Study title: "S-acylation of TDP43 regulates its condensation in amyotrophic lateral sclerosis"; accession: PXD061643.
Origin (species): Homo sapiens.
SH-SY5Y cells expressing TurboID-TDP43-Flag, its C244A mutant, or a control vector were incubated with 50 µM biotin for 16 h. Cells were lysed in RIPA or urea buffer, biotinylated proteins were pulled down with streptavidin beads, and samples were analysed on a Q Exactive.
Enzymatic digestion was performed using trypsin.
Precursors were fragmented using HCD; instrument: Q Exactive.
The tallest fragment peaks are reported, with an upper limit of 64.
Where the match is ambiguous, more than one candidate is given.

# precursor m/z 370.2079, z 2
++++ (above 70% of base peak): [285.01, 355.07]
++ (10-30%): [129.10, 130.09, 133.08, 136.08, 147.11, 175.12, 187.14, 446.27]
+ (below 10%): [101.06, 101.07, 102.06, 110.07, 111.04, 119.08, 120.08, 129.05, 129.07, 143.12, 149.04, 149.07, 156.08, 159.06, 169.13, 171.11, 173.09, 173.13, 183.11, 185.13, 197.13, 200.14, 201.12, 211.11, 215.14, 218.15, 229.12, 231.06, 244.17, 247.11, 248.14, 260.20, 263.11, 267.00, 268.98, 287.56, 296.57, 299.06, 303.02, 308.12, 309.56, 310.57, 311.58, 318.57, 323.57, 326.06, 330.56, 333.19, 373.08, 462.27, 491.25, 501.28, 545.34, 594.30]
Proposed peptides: {"HVGDALK": 0.90}
Formula: C32H54N10O10
Intensity explained: 13%
Marked peaks: 129.10 = y(1)-H2O | 147.11 = y(1) | 130.09 = y(1)-NH3 | 446.27 = y(4) | 110.07 = immonium H | 260.20 = y(2)